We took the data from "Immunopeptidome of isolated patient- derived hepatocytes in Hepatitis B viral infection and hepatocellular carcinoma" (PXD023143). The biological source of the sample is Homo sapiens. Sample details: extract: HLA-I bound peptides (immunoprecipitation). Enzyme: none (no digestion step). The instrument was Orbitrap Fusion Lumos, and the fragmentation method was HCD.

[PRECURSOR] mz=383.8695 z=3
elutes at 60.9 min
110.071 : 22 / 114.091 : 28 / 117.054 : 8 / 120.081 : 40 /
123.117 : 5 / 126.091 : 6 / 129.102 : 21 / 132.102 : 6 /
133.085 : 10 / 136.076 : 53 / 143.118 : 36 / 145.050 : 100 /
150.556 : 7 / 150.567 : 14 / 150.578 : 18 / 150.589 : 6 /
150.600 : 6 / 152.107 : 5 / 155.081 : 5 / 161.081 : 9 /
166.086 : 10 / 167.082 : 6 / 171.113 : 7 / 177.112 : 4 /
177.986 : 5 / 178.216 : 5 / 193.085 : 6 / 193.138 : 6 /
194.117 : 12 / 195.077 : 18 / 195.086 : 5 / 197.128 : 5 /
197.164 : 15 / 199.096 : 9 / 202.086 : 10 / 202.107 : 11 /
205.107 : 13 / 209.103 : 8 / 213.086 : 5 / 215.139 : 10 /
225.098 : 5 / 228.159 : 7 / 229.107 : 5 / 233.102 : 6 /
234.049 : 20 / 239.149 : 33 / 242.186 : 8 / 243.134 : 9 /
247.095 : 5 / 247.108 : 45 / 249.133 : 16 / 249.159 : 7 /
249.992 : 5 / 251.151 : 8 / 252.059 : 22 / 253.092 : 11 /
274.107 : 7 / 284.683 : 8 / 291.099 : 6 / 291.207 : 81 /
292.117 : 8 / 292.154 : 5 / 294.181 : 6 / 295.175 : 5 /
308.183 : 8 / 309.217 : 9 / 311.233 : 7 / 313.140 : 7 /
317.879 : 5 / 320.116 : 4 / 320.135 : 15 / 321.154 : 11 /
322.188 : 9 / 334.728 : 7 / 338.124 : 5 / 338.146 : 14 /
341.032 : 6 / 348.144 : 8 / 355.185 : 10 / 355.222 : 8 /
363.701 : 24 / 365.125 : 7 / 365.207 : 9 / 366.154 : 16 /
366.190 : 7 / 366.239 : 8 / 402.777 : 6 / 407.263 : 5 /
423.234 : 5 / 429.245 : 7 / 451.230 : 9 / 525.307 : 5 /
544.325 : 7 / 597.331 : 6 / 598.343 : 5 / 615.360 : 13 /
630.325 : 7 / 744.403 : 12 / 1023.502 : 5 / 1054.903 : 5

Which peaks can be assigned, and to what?
166.09: y1 | 294.18: y2 | 407.26: y3 | 544.33: y4 | 615.36: y5 | 308.18: y5++ | 744.40: y6 | 429.25: y7++ | 363.70: y6-H2O++ | 110.07: immonium H | 120.08: immonium F | 136.08: immonium Y

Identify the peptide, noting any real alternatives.
EYLEAHLKF, 0.99

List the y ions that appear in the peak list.
y1, y2, y3, y4, y5, y6 and y7.

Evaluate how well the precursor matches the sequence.
Using the theoretical m/z of 383.8695, one obtains an error of +0.1 ppm.

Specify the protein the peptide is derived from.
Ubiquitin carboxyl-terminal hydrolase 24 (USP24, Q9UPU5), residues 706 to 714.